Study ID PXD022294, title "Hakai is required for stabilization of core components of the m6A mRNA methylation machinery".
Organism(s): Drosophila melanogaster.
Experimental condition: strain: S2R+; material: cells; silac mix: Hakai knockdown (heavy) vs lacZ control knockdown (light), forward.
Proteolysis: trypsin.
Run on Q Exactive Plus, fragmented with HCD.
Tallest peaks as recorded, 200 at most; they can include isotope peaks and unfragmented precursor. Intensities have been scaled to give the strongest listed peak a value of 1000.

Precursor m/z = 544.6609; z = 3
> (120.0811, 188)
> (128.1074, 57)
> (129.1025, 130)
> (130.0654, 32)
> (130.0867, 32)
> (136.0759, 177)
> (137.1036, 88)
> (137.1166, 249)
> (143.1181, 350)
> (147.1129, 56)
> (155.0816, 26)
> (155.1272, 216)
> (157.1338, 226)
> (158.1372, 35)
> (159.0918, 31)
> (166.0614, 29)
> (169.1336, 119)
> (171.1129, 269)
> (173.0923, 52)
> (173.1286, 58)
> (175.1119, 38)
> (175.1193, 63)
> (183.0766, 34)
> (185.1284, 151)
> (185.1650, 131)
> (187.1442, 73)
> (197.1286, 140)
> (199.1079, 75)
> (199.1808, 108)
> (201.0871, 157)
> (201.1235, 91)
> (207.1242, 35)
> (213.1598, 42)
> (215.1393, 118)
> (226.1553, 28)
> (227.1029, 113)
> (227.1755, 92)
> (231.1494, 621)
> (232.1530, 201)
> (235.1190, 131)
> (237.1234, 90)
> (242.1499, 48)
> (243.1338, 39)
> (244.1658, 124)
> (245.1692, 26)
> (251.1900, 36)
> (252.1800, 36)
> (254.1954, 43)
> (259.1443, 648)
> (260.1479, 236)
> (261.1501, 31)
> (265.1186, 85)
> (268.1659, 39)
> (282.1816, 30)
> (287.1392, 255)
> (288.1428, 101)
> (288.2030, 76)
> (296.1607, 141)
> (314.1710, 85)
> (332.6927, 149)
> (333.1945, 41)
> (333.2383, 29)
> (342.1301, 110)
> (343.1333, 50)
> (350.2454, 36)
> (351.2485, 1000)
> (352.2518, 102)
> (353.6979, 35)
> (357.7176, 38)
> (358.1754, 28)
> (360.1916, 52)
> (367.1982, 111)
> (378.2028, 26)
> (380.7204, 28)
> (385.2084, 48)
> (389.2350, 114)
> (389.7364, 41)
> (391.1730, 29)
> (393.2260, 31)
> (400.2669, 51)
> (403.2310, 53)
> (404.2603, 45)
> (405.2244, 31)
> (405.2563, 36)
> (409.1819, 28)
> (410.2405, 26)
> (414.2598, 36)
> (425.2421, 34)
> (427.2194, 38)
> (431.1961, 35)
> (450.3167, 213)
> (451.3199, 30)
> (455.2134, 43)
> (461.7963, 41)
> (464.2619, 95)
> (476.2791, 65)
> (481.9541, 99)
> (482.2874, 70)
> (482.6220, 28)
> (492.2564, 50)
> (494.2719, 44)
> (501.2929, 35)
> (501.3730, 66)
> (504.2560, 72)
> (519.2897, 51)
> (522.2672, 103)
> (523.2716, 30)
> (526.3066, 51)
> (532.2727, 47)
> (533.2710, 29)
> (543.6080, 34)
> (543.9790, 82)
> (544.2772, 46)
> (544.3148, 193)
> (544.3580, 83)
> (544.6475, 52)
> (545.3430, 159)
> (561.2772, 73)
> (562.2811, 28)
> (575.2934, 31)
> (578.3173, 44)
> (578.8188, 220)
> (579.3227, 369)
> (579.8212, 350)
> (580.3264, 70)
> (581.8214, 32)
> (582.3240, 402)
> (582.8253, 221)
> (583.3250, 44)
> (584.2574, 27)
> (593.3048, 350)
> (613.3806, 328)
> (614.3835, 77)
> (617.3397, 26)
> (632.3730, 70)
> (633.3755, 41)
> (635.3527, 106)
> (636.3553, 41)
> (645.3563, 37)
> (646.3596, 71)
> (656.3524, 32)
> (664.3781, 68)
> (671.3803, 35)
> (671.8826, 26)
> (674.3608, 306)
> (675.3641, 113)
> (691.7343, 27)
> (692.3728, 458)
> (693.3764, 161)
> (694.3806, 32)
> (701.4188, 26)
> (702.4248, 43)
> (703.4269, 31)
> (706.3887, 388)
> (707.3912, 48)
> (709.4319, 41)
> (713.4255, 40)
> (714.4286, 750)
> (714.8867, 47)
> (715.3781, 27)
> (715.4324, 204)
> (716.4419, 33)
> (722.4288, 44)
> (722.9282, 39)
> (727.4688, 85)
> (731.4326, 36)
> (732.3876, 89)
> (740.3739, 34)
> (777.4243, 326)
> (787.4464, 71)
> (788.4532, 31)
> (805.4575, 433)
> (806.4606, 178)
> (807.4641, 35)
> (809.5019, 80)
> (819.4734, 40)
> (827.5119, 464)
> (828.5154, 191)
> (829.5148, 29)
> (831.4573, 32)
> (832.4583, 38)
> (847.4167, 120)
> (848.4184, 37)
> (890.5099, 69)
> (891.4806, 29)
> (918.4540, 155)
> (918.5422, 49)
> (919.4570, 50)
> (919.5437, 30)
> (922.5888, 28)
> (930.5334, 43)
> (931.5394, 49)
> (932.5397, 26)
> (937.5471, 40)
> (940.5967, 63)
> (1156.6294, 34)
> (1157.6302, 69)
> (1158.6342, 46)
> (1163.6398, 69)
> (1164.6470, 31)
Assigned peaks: 136.0759 imm Y, 137.1166 y1-H2O, 143.1181 a2, 155.1272 y1, 171.1129 b2, 254.1954 y2, 268.1659 b3, 333.2383 y3-H2O, 351.2485 y3, 352.2518 y3 isotope, 357.7176 y6++, 360.1916 YVP internal, 378.2028 LTY internal, 403.2310 b8++, 405.2244 b4, 405.2563 y7-H2O++, 409.1819 PHSS internal, 414.2598 y7++, 450.3167 y4, 451.3199 y4 isotope, 461.7963 y8-H2O++, 464.2619 a5, 492.2564 b5, 501.2929 b10-H2O++, 522.2672 PHSSI internal, 523.2716 PHSSI internal isotope, 561.2772 b6-H2O, 562.2811 b6-H2O isotope, 613.3806 y5, 614.3835 y5 isotope, 635.3527 PHSSII internal, 636.3553 PHSSII internal isotope, 664.3781 a7, 674.3608 b7-H2O, 675.3641 b7-H2O isotope, 692.3728 b7, 693.3764 b7 isotope, 694.3806 b7 2nd isotope, 714.4286 y6, 715.4324 y6 isotope, 716.4419 y6 2nd isotope, 722.4288 y13-H2O++, 722.9282 y13-H2O++ isotope, 731.4326 y13++, 787.4464 b8-H2O, 788.4532 b8-H2O isotope, 805.4575 b8, 806.4606 b8 isotope, 807.4641 b8 2nd isotope, 809.5019 y7-H2O, 827.5119 y7, 828.5154 y7 isotope, 829.5148 y7 2nd isotope, 918.5422 b9, 919.5437 b9 isotope, 922.5888 y8-H2O, 940.5967 y8
Candidates, best first:
1. VAPHSSIILTYVPVK(+8.01) - near certain
Mods: a heavy SILAC label on K15 | Intensity explained: 38% | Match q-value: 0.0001 | Protein match: alpha-glucosidase (CD98hc, A0A0B4KGE4) | Protein positions: 613-627 | Taxon: Drosophila melanogaster | Precursor neutral mass: 1630.961 Da